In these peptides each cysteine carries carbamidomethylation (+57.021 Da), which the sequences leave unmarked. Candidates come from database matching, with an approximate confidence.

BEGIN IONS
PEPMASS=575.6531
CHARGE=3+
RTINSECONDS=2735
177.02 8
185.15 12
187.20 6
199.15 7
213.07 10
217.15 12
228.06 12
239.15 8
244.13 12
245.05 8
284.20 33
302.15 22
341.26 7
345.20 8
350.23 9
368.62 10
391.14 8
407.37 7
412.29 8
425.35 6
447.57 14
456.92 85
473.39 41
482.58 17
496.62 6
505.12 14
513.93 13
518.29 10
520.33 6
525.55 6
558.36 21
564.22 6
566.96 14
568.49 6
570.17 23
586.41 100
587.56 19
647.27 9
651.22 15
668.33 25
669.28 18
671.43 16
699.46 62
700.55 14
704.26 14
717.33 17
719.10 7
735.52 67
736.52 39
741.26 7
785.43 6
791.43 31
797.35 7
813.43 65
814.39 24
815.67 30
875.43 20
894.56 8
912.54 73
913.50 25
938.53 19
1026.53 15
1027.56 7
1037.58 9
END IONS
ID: RSTGALLNPFSVHTPK
Probability: 99%
Molecular formula: C77H125N23O22; Monoisotopic mass: 1723.9370 Da; Precursor mass error: +0.3 ppm; Share of listed intensity explained: 56%; Source protein: DNA polymerase alpha catalytic subunit (Pola1, P33609); Precursor neutral mass: 1723.937 Da; Order not fixed by the main ion series: R1-A5, S11-V12, H13-K16
Peak annotations:
482.58 y4
668.33 y6
815.67 y7
912.54 y8
456.92 y8 2+
1026.53 y9
513.93 y9 2+
473.39 b5
586.41 b6
699.46 b7
350.23 b7 2+
813.43 b8
407.37 b8 2+
797.35 y7-H2O
894.56 y8-H2O
568.49 b6-H2O
520.33 b10-H2O 2+
558.36 a6
671.43 a7
244.13 y2 or b2
587.56 b6 isotope
700.55 b7 isotope
814.39 b8 isotope
913.50 y8 isotope
1027.56 y9 isotope

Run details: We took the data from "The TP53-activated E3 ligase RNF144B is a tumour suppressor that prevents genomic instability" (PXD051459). Species sampled: Mus musculus. Sample conditions: material: oncogene-expressing (E1A, HRas G12V) mouse embryonic fibroblasts; genotype: Rnf144b knockdown (shRNA); medium: DMEM with 10% FBS. The digesting enzyme was trypsin. Instrument: Orbitrap Eclipse, HCD. Fragments were measured at unit resolution, so match them within 0.5 m/z.